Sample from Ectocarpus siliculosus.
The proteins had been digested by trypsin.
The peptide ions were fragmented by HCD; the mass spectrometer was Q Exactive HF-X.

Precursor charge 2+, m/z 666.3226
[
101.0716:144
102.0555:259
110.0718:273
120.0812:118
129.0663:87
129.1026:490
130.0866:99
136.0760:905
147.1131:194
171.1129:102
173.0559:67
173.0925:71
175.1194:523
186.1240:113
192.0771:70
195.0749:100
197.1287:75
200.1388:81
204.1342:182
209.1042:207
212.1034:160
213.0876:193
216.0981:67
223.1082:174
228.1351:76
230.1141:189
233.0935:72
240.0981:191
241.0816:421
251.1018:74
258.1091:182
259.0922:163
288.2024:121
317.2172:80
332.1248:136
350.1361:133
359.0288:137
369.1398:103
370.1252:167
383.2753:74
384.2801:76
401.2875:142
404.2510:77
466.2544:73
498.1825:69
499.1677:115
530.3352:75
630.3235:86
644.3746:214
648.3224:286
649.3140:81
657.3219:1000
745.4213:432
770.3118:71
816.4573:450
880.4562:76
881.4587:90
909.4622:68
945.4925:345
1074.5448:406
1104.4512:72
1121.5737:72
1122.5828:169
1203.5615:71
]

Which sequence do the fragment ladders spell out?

At charge 2+, a precursor m/z of 666.3226 gives a neutral mass of 1330.631 Da.

From a start of water plus a proton (19.018), the y ions read from the C-terminal end:
y1 175.1194: +156.1016 = R
y2 288.2024: +113.0830 = L/I
y3 401.2875: +113.0851 = L/I
y4 530.3352: +129.0477 = E
y5 644.3746: +114.0394 = N
y6 745.4213: +101.0467 = T
y7 816.4573: +71.0360 = A
y8 945.4925: +129.0352 = E
y9 1074.5448: +129.0523 = E
From the final y ion to the whole peptide (MH+): 257.09 = maybe C(+57.02) + P, or E + Q; order not shown

Reading, N- to C-terminus: [gap 257.09]EEATNELLR (unresolved stretches are given as masses). Each L may be isoleucine.

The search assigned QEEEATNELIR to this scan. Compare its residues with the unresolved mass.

QE weighs 257.101, for the gap of 257.09.
Peptide mass: 1330.636 Da (calculated).

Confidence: confident
Matched peaks: y1 (175.1194), y2 (288.2024), y3 (401.2875), y4 (530.3352), y5 (644.3746), y6 (745.4213), y7 (816.4573), y8 (945.4925), y9 (1074.5448), b2 (258.1091), y3-18 (383.2753), b2-18 (240.0981), b2-17 (241.0816), b3-18 (369.1398), b3-17 (370.1252), b4-18 (498.1825), b4-17 (499.1677), a1 (101.0716), a2 (230.1141), precursor-18^2+ (657.3219), internal AT (173.0925), internal TN (216.0981), internal EE (259.0922), Imm-E (102.0555)